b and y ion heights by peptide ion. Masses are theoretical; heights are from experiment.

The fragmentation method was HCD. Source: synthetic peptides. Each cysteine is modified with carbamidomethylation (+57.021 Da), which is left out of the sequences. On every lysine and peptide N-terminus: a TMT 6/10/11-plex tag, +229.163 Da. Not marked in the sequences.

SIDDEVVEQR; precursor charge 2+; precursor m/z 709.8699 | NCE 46
175.119=0.69 <y1>
303.178=0.71 <y2>
317.202=0.43 <b1>
430.286=0.14 <b2>
432.220=0.06 <y3>
531.289=0.07 <y4>
545.313=0.36 <b3>
630.357=0.13 <y5>
660.340=1.00 <b4>
759.400=0.22 <y6>
789.383=0.88 <b5>
874.427=0.13 <y7>
888.451=0.20 <b6>
987.520=0.03 <b7>
989.453=0.04 <y8>

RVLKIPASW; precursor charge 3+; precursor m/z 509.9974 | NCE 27
193.639=0.06 <b1++>
205.097=0.45 <y1>
292.129=0.52 <y2>
299.716=0.03 <b3++>
386.271=0.03 <b1>
460.219=0.43 <y4>
478.344=0.17 <b4++>
534.887=0.73 <b5++>
573.303=0.06 <y5>
583.413=0.09 <b6++>
618.931=0.87 <b7++>
662.447=1.00 <b8++>
1043.645=0.03 <y7>

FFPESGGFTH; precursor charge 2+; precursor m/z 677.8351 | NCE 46
156.077=1.00 <y1>
257.124=0.13 <y2>
377.239=0.66 <b1>
404.193=0.01 <y3>
461.214=0.01 <y4>
524.307=0.66 <b2>
605.268=0.01 <y6>
621.360=0.01 <b3>
750.402=0.14 <b4>
831.363=0.01 <y8>
837.434=0.06 <b5>
894.456=0.10 <b6>
951.477=0.09 <b7>